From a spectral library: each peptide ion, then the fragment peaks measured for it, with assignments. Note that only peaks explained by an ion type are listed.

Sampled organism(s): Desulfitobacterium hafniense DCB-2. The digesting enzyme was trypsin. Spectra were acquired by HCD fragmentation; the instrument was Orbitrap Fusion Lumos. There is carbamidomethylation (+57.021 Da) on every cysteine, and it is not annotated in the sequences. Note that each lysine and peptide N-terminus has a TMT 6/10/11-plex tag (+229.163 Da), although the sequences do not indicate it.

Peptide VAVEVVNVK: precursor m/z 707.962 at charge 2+
143.119 3 int AV-28
171.114 5 int AV
201.125 2 int VE-28
214.120 2 int VN
229.120 4 int VE
230.172 100 cleaved tag
300.158 7 int AVE
301.246 27 a1
313.190 2 int VVN
328.190 3 int VEV
329.242 38 b1
372.284 8 a2
376.279 33 y1
399.227 6 int AVEV
400.279 41 b2
442.233 2 int EVVN
471.354 6 a3
475.349 14 y2
499.349 27 b3
572.366 2 y3-17
589.392 25 y3
600.398 8 a4
628.392 57 b4
688.462 21 y4
699.464 5 a5
727.462 33 b5
787.531 13 y5
826.531 20 b6
898.565 2 y6-18
912.579 3 a7
916.574 15 y6
940.575 19 b7
1011.651 2 a8
1015.643 10 y7
1039.644 7 b8
1069.654 2 y8-17
1086.681 20 y8
Est. probability: 99%

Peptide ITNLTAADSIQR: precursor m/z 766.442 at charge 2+
158.094 6 y1-17
175.121 38 y1
216.100 10 int TN
230.172 100 cleaved tag
286.154 22 y2-17
303.181 7 y2
315.263 29 a1
329.185 6 int TNL
343.258 26 b1
416.266 4 y3
444.307 13 b2
485.288 4 y4-18
503.299 87 y4
530.356 6 a3
558.351 32 b3
618.327 5 y5
643.441 12 a4
671.436 23 b4
689.365 5 y6
754.474 9 b5-18
757.932 5 precursor-17^2
760.402 10 y7
772.485 20 b5
825.512 4 b6-18
843.523 14 b6
861.451 14 y8
914.561 8 b7
974.536 9 y9
1029.588 28 b8
1071.555 4 y10-17
1088.581 13 y10
1098.610 8 b9-18
1116.621 14 b9
1189.628 35 y11
Est. probability: 99%